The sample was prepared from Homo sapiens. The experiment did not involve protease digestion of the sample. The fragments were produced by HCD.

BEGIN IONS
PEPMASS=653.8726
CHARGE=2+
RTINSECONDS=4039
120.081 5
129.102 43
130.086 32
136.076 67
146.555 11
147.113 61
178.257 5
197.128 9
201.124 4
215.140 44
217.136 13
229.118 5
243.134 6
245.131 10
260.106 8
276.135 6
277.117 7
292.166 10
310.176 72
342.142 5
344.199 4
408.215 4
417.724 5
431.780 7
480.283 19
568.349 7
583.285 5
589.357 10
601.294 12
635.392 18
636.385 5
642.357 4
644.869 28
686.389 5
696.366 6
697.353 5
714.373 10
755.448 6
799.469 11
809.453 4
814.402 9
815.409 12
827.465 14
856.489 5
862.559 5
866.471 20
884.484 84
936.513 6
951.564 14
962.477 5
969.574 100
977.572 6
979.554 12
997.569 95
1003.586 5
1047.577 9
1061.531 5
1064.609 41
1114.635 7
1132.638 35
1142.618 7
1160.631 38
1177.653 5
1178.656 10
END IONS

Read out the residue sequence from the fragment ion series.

A neutral mass of 1305.731 Da follows from the precursor at m/z 653.8726 with charge 2+.

y series | from C-terminus | start H2O + H+ (19.018):
y1 147.113: +128.095 = K
y2 310.176: +163.063 = Y
y4 480.283: +170.107 = a gap that fits A + V, or G + L/I (order open)
y 862.559: +382.276 = unidentified residues
y 977.572: +115.013 = D
y 1064.609: +87.037 = S
The gap from the last y ion to the whole peptide (MH+) is 242.13, which corresponds to a gap that fits E + L/I, or K + N (order open)

b fragments, read from the N-terminus, starting with one proton (1.007):
b2 243.134: +242.127 = a gap that fits E + L/I, or K + N (order open)
b 601.294: +358.160 = unidentified residues
b 714.373: +113.079 = L/I
b 827.465: +113.092 = L/I
b 884.484: +57.019 = G
b 997.569: +113.085 = L/I
b 1160.631: +163.062 = Y
Delta (MH+ - H2O - last b): 128.10 = K

Across the two ladders, b 601.294 to the complement of y 862.559: 156.11 = R

Putting the steps together: [242.127 Da]SDRLLGLYK. This is not a full sequence. L stands for leucine or isoleucine, which have the same mass.

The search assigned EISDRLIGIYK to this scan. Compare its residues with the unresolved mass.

242.127 Da is EI, whose residues add up to 242.127.
Peptide mass: 1305.729 Da (calculated).

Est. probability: 0.99
Fragment assignments: 129.102 = y1-H2O, 130.086 = y1-NH3, 136.076 = immonium Y, 147.113 = y1, 201.124 = int. IS, 215.140 = a2, 243.134 = b2, 292.166 = y2-H2O, 310.176 = y2, 431.780 = y7^2+, 480.283 = y4, 583.285 = b5-H2O, 589.357 = y10^2+, 601.294 = b5, 644.869 = precursor-H2O^2+, 696.366 = b6-H2O, 697.353 = b6-NH3, 714.373 = b6, 799.469 = a7, 809.453 = b7-H2O, 827.465 = b7, 856.489 = a8, 862.559 = y7, 866.471 = b8-H2O, 884.484 = b8, 969.574 = a9, 977.572 = y8, 979.554 = b9-H2O, 997.569 = b9, 1047.577 = y9-NH3, 1064.609 = y9, 1132.638 = a10, 1142.618 = b10-H2O, 1160.631 = b10